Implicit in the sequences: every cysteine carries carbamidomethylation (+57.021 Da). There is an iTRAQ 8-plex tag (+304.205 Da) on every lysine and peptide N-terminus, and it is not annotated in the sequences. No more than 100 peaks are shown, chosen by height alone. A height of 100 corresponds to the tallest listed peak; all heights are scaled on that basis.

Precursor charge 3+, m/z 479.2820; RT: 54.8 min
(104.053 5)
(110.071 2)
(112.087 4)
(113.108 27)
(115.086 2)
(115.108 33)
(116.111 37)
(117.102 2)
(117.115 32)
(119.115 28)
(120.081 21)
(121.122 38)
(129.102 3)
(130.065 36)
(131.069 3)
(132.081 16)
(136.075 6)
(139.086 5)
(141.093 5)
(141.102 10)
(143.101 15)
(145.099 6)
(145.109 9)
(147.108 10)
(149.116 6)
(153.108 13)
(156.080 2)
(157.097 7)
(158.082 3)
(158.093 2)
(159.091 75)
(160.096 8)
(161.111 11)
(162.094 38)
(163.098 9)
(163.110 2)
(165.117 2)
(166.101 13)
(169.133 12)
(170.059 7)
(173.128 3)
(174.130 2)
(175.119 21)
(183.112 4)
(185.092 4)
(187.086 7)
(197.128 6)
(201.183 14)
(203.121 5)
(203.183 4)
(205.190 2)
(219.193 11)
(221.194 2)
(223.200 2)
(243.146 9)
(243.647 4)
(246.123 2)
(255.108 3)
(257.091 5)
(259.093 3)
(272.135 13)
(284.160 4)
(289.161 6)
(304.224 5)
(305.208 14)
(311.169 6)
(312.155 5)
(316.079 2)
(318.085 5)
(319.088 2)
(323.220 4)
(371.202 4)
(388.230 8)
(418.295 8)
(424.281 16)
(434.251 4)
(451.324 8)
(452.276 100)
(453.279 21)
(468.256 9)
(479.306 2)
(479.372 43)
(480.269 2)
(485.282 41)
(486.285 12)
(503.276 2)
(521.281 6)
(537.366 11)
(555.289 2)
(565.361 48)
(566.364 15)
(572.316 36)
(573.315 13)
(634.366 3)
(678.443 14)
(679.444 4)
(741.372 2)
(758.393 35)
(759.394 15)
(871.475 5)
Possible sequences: {"FIIWSPVNR": 0.99}
Modifications: only the fixed ones | Chemical formula: C62[13C]7H106N17[15N]O15 | Precursor mass error: -3.4 ppm | Share of listed intensity explained: 64% | Bond coverage: 8 of 8 | Measured neutral mass: 1434.824 Da | Residues whose order the peaks leave open: none
What each peak is: 112.087 (imm(R-NH3)), 113.108 (reporter), 115.108 (reporter), 116.111 (reporter), 117.102 (reporter), 117.115 (reporter), 119.115 (reporter), 121.122 (reporter), 157.097 (int(SP-CO)), 158.093 (y1-NH3), 159.091 (imm(W)), 160.096 (imm(W) 13C), 169.133 (int(PV-CO)), 175.119 (y1), 185.092 (int(SP)), 197.128 (int(PV)), 243.146 (y4^2+), 243.647 (y4^2+ 13C), 272.135 (y2-NH3), 284.160 (int(SPV)), 289.161 (y2), 311.169 (int(PVN)), 371.202 (y3-NH3), 388.230 (y3), 424.281 (a1), 452.276 (b1), 453.279 (b1 13C), 468.256 (y4-NH3), 485.282 (y4), 486.285 (y4 13C), 537.366 (a2), 555.289 (y5-NH3), 565.361 (b2), 566.364 (b2 13C), 572.316 (y5), 573.315 (y5 13C), 678.443 (b3), 679.444 (b3 13C), 741.372 (y6-NH3), 758.393 (y6), 759.394 (y6 13C), 871.475 (y7)

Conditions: Cleaved with trypsin. Measured on Q Exactive.